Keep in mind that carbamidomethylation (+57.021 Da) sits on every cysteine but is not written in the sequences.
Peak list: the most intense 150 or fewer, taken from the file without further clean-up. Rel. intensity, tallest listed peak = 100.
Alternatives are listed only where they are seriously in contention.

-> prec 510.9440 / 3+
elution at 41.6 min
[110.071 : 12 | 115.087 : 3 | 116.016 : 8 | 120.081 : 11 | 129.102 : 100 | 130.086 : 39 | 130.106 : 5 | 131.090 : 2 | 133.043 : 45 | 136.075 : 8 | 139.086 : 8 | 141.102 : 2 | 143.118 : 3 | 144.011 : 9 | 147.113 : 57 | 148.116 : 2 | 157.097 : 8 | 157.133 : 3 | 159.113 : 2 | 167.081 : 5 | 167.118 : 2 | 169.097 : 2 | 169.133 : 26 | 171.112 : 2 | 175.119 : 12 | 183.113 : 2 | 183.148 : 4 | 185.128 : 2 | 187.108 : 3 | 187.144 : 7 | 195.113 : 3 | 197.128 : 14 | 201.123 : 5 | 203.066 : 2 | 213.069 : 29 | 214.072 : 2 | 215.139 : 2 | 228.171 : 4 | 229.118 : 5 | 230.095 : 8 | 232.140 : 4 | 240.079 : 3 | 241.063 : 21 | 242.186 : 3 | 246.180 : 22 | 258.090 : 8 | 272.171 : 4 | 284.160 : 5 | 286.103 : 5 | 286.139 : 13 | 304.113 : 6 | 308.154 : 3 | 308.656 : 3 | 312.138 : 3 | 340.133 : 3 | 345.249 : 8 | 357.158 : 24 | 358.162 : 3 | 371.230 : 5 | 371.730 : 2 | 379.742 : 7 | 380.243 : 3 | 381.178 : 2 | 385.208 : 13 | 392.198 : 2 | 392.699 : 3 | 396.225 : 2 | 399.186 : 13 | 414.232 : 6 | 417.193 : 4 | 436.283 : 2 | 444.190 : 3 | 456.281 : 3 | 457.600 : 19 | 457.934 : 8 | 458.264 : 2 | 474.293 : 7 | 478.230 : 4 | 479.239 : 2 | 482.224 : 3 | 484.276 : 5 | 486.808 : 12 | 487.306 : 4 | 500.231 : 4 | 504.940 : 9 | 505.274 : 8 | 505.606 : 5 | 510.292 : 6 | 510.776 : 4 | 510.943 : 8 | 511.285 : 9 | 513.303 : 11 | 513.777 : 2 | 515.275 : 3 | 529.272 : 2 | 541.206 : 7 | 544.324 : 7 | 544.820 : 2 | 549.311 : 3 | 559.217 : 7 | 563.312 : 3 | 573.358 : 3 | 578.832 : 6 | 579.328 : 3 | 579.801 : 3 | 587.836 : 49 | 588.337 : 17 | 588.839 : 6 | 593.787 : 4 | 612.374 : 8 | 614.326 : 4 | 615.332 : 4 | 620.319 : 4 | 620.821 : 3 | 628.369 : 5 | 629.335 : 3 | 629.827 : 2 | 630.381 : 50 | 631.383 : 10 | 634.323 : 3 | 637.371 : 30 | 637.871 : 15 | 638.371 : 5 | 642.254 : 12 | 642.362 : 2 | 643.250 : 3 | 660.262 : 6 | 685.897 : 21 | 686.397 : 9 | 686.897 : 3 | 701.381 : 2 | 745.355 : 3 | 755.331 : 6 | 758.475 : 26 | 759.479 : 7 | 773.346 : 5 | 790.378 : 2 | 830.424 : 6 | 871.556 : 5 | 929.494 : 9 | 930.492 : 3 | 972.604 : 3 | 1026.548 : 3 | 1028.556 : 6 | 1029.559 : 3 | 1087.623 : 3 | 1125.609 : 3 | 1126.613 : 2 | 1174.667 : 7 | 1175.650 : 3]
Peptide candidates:
* CPVSDTLKGVEVVK: secure
Modifications: only the fixed ones | Molecular formula: C66H115N17O22S | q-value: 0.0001 | Measured neutral mass: 1529.810 Da | Order not shown by the fragments: none
Interpreted peaks:
129.10 y1-H2O+
130.09 y1-NH3+
130.11 y1-H2O+ isotope
131.09 y1-NH3+ isotope
133.04 a1+
147.11 y1+
148.12 y1+ isotope
157.10 internal GV
159.11 internal VS-CO
169.10 internal VS-H2O
169.13 internal PV-CO
187.11 internal VS
187.14 internal TL-CO
197.13 internal PV
201.12 internal VE-CO
203.07 internal SD
215.14 internal TL
228.17 y2-H2O+
229.12 internal VE
230.10 a2+
240.08 b2-H2O+
242.19 internal LK
246.18 y2+
258.09 b2+
284.16 internal PVS
286.10 internal SDT-H2O
286.14 internal GVE
304.11 internal SDT
345.25 y3+
357.16 b3+
358.16 b3+ isotope
371.23 y7-NH3++
371.73 y7-NH3++ isotope
379.74 y7++
380.24 y7++ isotope
385.21 internal GVEV
399.19 internal PVSD
414.23 internal KGVE
436.28 y8++
444.19 b4+
456.28 y4-H2O+
457.60 y13+++
457.93 y13+++ isotope
474.29 y4+
486.81 y9++
487.31 y9++ isotope
500.23 internal PVSDT
504.94 precursor-H2O+++
505.27 precursor-H2O+++ isotope
505.61 precursor-H2O+++ 2nd isotope
510.94 precursor+++
529.27 b10++
541.21 b5-H2O+
544.32 y10++
559.22 b5+
573.36 y5+
578.83 y11-H2O++
579.33 y11-H2O++ isotope
587.84 y11++
588.34 y11++ isotope
588.84 y11++ 2nd isotope
593.79 b11++
612.37 y6-H2O+
628.37 y12-H2O++
630.38 y6+
631.38 y6+ isotope
634.32 b12-H2O++
637.37 y12++
637.87 y12++ isotope
638.37 y12++ 2nd isotope
642.25 b6-H2O+
660.26 b6+
685.90 y13++
686.40 y13++ isotope
686.90 y13++ 2nd isotope
745.36 a7+
755.33 b7-H2O+
758.48 y7+
759.48 y7+ isotope
773.35 b7+
871.56 y8+
972.60 y9+
1174.67 y11+

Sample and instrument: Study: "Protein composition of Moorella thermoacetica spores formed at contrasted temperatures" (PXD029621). The sample was obtained from Moorella thermoacetica ATCC 39073. The study asks how sporulation temperature affects the structure and protein composition of Moorella thermoacetica spores. Spores were produced at the optimal (55 °C) or low-limit (45 °C) temperature, and total spore protein extracts were compared by label-free shotgun proteomics on three biological replicates per temperature. Spores lysed by bead beating, proteins given a short SDS-PAGE migration and in-gel trypsin digestion; nanoLC C18 75-min gradient on a Q Exactive Plus, data-dependent HCD, label-free spectral counting. The enzyme used for digestion was trypsin. Instrument: Exactive Plus; fragmentation: HCD.